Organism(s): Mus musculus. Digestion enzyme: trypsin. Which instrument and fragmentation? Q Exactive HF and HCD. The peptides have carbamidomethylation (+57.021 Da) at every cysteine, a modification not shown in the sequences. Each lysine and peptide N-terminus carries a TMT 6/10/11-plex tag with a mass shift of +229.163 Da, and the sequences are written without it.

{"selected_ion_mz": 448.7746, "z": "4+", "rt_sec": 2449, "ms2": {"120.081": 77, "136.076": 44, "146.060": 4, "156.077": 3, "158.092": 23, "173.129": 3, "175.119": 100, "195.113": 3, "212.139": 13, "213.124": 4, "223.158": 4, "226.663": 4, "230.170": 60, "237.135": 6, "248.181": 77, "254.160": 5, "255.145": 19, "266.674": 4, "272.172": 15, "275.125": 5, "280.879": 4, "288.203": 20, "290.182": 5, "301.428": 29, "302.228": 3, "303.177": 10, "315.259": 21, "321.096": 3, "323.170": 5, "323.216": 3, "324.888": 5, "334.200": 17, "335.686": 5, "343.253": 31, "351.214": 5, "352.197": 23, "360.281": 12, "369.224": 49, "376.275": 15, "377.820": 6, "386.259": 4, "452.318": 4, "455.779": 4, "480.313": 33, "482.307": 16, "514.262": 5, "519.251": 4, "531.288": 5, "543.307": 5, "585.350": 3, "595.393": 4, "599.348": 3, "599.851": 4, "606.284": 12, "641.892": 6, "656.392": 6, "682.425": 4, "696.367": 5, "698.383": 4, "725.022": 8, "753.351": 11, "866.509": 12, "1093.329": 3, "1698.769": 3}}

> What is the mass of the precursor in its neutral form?
Computed: 1791.069 Da. Method: (m/z − 1.00728) × 4.

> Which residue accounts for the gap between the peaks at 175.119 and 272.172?
The gap equals 97.053 and corresponds to proline (P), which has a residue mass of 97.053.

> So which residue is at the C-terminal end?
Arginine, written R.

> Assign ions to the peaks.
175.12 -> y1 +R, 272.17 -> y2 +P, 369.22 -> y3 +P, 482.31 -> y4 +L, 595.39 -> y5 +I, 682.43 -> y6 +S, 866.51 -> y8 +PS, 599.35 -> b9++, 158.09 -> y1-NH3, 254.16 -> y2-H2O, 255.15 -> y2-NH3, 351.21 -> y3-H2O, 352.20 -> y3-NH3, 543.31 -> b3-NH3, 656.39 -> b4-NH3, 230.17 -> whole tag, 599.85 -> b9++ isotope

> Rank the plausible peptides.
RSSLPRPSSILPPR [0.99]

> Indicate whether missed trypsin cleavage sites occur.
Missed sites: 1, after R1.

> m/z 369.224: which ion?
Peak m/z 369.224 -> y3: the last 3 residues (PPR), charge 1+.

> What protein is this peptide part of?
Microtubule-associated protein 2 (Map2, P20357), residues 1543 to 1556.